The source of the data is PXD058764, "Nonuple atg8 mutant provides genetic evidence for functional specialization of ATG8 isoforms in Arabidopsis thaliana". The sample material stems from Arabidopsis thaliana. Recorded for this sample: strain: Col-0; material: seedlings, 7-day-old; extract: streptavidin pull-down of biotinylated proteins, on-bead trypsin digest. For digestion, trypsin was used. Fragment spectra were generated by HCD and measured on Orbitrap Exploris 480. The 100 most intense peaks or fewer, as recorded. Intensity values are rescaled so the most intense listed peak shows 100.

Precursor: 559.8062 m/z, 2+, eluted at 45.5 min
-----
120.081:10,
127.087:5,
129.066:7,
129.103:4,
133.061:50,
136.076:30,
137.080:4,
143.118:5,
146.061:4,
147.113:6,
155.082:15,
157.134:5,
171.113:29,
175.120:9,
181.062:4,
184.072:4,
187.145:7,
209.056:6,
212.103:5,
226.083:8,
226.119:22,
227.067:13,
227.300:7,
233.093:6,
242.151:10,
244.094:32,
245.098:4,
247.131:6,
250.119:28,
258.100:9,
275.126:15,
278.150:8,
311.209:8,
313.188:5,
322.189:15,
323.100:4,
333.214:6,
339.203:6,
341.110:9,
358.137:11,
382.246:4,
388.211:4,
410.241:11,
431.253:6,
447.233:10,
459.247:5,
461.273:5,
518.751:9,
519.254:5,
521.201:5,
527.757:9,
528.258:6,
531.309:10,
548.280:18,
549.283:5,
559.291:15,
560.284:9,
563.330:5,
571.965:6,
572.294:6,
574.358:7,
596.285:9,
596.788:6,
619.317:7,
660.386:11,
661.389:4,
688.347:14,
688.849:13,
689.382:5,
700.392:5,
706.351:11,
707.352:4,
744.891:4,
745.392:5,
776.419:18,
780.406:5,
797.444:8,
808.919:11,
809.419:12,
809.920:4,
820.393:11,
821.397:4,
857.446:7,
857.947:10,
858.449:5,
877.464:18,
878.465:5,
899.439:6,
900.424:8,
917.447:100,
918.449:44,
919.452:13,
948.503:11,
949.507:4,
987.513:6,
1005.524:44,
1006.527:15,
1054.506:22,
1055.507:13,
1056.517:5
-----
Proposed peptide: IGATSDLQSVK (confident)
Calculated mass: 1117.5979 Da
Precursor mass error: -0.0 ppm
Intensity explained: 18%
Bonds covered: 9 of 10
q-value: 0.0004
Observed mass: 1117.598 Da
Annotated peaks: 147.113 -> y1; 333.214 -> y3; 461.273 -> y4; 574.358 -> y5; 689.382 -> y6; 776.419 -> y7; 877.464 -> y8; 948.503 -> y9; 1005.524 -> y10; 171.113 -> b2; 242.151 -> b3; 129.103 -> y1-18; 987.513 -> y10-18; 143.118 -> a2; 878.465 -> y8 13C; 949.507 -> y9 13C; 1006.527 -> y10 13C